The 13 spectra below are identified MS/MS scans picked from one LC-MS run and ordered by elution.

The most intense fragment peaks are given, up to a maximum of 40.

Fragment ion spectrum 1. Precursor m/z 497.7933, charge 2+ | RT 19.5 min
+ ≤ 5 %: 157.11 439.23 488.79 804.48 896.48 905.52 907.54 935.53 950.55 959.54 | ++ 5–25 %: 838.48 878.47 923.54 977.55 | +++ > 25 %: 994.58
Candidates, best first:
#1 RPVTPPRTA [0.90]
Share of listed intensity explained: 69% | Taxon: Homo sapiens
Peak labels: [(488.79, "precursor-H2O^2"), (804.48, "b7"), (838.48, "y8"), (905.52, "b8"), (994.58, "precursor")]

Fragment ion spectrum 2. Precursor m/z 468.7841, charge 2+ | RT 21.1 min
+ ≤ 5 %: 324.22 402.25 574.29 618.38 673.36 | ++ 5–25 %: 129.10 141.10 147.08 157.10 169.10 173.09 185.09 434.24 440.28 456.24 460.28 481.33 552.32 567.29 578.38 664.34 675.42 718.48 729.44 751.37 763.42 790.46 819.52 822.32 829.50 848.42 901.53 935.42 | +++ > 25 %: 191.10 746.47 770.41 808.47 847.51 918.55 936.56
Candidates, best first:
#1 KPRVPPATA [0.99]
Share of listed intensity explained: 58% | Taxon: Homo sapiens
Peak labels: [(141.10, "int(PA-CO)"), (169.10, "int(PA)"), (173.09, "y2-H2O"), (191.10, "y2"), (456.24, "y5"), (481.33, "b4"), (578.38, "b5"), (675.42, "b6"), (729.44, "b7-NH3"), (746.47, "b7"), (790.46, "y8-H2O"), (808.47, "y8"), (819.52, "a8"), (829.50, "b8-H2O"), (847.51, "b8"), (936.56, "precursor")]

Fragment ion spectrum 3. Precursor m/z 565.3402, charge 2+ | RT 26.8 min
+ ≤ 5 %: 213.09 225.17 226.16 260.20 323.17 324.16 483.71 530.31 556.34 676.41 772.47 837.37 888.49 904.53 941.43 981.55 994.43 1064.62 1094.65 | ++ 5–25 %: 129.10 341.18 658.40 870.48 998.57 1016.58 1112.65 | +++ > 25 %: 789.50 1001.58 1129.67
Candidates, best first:
#1 KPDPRIYKL [0.99]
Share of listed intensity explained: 79% | Taxon: Homo sapiens
Peak labels: [(213.09, "int(PD)"), (226.16, "b2"), (260.20, "y2"), (323.17, "b3-H2O"), (341.18, "b3"), (530.31, "int(PRIY)"), (556.34, "precursor-H2O^2"), (658.40, "int(PRIYK)"), (772.47, "y6-NH3"), (789.50, "y6"), (870.48, "b7"), (904.53, "y7"), (981.55, "b8-NH3"), (1001.58, "y8"), (1129.67, "precursor")]

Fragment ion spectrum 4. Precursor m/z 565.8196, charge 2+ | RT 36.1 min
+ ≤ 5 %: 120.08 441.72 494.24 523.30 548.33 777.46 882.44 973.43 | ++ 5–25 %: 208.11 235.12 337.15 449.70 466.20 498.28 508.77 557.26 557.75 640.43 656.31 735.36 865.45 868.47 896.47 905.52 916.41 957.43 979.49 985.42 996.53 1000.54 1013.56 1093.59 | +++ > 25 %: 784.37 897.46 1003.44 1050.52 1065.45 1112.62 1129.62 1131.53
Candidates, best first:
#1 QPQYRQIVV [0.90]
Share of listed intensity explained: 19% | Taxon: Homo sapiens
Peak labels: [(208.11, "b2-H2O"), (337.15, "b3-NH3"), (498.28, "b8-H2O^2"), (656.31, "b5-NH3"), (777.46, "y6"), (784.37, "b6-NH3"), (896.47, "b7-H2O"), (897.46, "b7-NH3"), (905.52, "y7"), (996.53, "b8-NH3"), (1013.56, "b8")]

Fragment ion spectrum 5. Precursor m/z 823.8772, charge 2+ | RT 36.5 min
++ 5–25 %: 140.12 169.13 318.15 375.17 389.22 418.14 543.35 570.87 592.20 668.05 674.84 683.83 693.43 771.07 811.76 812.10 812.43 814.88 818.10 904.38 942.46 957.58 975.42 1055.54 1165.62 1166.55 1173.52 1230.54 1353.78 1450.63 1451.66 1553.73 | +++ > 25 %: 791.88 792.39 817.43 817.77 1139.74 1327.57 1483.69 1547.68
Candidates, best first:
#1 VPGYGPTAGAAISSHM(+15.99)D [0.99]
Share of listed intensity explained: 45% | Taxon: Homo sapiens
Peak labels: [(169.13, "a2"), (318.15, "int(PGY)"), (375.17, "int(PGYG)"), (418.14, "y3"), (592.20, "y5"), (674.84, "b15-H2O^2"), (683.83, "b15^2"), (791.88, "precursor-CH4SO^2"), (814.88, "precursor-H2O^2"), (904.38, "y9"), (942.46, "b11"), (975.42, "y10"), (1055.54, "b12"), (1173.52, "y12"), (1230.54, "y13"), (1450.63, "y15"), (1483.69, "y16-CH4SO"), (1547.68, "y16")]

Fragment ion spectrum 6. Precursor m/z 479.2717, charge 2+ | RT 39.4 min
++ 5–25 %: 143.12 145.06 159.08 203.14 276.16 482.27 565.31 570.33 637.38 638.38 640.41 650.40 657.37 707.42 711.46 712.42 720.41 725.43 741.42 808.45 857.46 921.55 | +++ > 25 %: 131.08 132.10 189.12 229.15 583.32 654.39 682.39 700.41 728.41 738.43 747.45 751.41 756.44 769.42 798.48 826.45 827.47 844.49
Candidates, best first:
#1 RPLDTVSGL [0.98]
Share of listed intensity explained: 37% | Taxon: Homo sapiens
Peak labels: [(132.10, "y1"), (189.12, "y2"), (276.16, "y3"), (482.27, "b4"), (565.31, "b5-H2O"), (583.32, "b5"), (654.39, "a6"), (682.39, "b6"), (741.42, "a7"), (751.41, "b7-H2O"), (769.42, "b7"), (826.45, "b8")]

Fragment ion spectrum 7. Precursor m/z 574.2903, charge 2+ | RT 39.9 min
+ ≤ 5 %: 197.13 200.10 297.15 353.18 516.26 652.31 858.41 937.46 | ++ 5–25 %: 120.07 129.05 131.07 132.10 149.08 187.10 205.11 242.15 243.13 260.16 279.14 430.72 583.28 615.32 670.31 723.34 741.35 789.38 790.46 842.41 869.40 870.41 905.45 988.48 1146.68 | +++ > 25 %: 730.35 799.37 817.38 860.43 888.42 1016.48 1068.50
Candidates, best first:
#1 FPRDVDSAQL [0.99]
Share of listed intensity explained: 63% | Taxon: Homo sapiens
Peak labels: [(132.10, "y1"), (200.10, "int(AQ)"), (242.15, "y2-H2O"), (243.13, "y2-NH3"), (260.16, "y2"), (516.26, "b4"), (583.28, "int(PRDVD)"), (615.32, "b5"), (670.31, "int(PRDVDS)"), (730.35, "b6"), (789.38, "a7"), (799.37, "b7-H2O"), (817.38, "b7"), (860.43, "a8"), (870.41, "b8-H2O"), (888.42, "b8"), (988.48, "a9"), (1016.48, "b9")]

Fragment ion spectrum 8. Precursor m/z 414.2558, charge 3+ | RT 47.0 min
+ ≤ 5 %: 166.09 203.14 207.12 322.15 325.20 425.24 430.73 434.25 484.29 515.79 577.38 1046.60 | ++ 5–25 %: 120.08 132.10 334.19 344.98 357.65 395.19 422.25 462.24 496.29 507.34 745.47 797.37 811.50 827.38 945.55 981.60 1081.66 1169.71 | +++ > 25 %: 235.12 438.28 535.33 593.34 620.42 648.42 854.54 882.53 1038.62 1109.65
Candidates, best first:
#1 APRLPLPHVGAL [0.99]
Share of listed intensity explained: 84% | Taxon: Homo sapiens
Peak labels: [(132.10, "y1"), (203.14, "y2"), (207.12, "int(PH-CO)"), (235.12, "int(PH)"), (325.20, "b3"), (334.19, "int(PHV)"), (438.28, "b4"), (462.24, "int(PHVGA)"), (496.29, "y5"), (507.34, "a5"), (535.33, "b5"), (577.38, "int(PRLPL)"), (593.34, "y6"), (620.42, "a6"), (648.42, "b6"), (745.47, "b7"), (854.54, "a8"), (882.53, "b8"), (981.60, "b9"), (1038.62, "b10"), (1081.66, "a11"), (1109.65, "b11"), (1169.71, "y11")]

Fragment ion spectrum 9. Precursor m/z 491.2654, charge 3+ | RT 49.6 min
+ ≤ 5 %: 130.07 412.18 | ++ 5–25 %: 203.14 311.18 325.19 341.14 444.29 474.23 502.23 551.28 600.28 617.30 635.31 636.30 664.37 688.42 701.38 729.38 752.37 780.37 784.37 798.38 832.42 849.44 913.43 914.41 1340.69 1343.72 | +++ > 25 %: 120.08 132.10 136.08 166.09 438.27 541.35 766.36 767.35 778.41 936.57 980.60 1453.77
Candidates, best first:
#1 QPRWTDFPGRVL [0.90]
Share of listed intensity explained: 42% | Taxon: Homo sapiens
Peak labels: [(132.10, "y1"), (311.18, "int(PGR)"), (444.29, "y4"), (541.35, "y5"), (551.28, "b4-NH3"), (688.42, "y6"), (766.36, "b6-H2O"), (767.35, "b6-NH3"), (784.37, "b6"), (913.43, "b7-H2O"), (914.41, "b7-NH3"), (1340.69, "b11"), (1343.72, "y11")]

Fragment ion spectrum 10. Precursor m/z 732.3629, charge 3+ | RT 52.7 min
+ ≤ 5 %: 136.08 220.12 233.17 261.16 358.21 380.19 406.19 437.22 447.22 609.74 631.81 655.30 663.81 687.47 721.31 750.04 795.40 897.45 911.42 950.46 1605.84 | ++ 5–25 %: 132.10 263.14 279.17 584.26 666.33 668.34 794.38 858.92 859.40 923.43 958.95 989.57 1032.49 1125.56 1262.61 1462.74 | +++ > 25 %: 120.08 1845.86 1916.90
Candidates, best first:
#1 RPSPETQDTIHPLDEEAFL [0.99]
Share of listed intensity explained: 74% | Taxon: Homo sapiens
Peak labels: [(120.08, "immonium F"), (132.10, "y1"), (261.16, "y2-H2O"), (279.17, "y2"), (584.26, "int(PLDEE)"), (631.81, "b11^2"), (668.34, "b6"), (794.38, "b14^2"), (858.92, "b15^2"), (911.42, "b8"), (923.43, "b16^2"), (958.95, "b17^2"), (1032.49, "b18^2"), (1125.56, "b10"), (1262.61, "b11"), (1845.86, "b16"), (1916.90, "b17")]

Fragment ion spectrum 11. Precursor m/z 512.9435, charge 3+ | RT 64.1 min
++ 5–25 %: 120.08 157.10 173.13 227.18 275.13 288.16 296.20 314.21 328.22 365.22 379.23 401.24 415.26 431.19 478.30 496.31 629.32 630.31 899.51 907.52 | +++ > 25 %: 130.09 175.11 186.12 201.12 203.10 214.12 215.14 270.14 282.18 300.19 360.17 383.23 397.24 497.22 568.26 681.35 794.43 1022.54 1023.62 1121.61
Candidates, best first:
#1 TTNVVDIILAHHFG [0.99]
Share of listed intensity explained: 50% | Taxon: Homo sapiens
Peak labels: [(120.08, "immonium F"), (175.11, "a2"), (186.12, "int(NV-CO)"), (203.10, "b2"), (214.12, "int(NV)"), (227.18, "int(II)"), (275.13, "int(HH)"), (360.17, "y3"), (497.22, "y4"), (568.26, "y5"), (630.31, "b6"), (681.35, "y6"), (794.43, "y7"), (907.52, "y8"), (1022.54, "y9"), (1121.61, "y10")]

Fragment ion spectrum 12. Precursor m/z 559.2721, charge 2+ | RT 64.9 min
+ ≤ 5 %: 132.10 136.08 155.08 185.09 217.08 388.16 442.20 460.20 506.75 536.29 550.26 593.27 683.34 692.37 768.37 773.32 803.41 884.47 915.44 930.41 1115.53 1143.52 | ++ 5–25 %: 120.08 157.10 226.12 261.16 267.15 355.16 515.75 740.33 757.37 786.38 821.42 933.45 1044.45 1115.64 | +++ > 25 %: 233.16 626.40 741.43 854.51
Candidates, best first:
#1 SPFGDLLHTM [0.90]
Share of listed intensity explained: 11% | Taxon: Homo sapiens
Peak labels: [(157.10, "a2"), (185.09, "b2"), (388.16, "y3"), (506.75, "y9-H2O^2"), (515.75, "y9^2"), (550.26, "precursor-H2O^2"), (768.37, "y7-H2O"), (786.38, "y7"), (915.44, "y8-H2O"), (933.45, "y8")]

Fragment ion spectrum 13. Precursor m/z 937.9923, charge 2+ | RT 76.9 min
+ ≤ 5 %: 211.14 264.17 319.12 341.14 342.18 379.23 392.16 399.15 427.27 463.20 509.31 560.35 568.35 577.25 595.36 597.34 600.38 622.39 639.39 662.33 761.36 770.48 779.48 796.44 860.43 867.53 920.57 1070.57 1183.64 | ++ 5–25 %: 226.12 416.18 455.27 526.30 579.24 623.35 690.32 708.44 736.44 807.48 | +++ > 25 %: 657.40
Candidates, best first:
#1 VAPFM(+15.99)ANIPLLLYPQDG [0.90]
Share of listed intensity explained: 15% | Taxon: Homo sapiens
Peak labels: [(319.12, "y3"), (399.15, "y4-NH3"), (416.18, "y4"), (579.24, "y5"), (796.44, "b8-CH4SO"), (860.43, "b8"), (1070.57, "b10"), (1183.64, "b11")]

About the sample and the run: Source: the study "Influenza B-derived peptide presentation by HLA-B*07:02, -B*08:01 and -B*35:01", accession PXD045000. Sample organism: Homo sapiens. The samples were not digested with a protease. For these measurements the instrument was Q Exactive.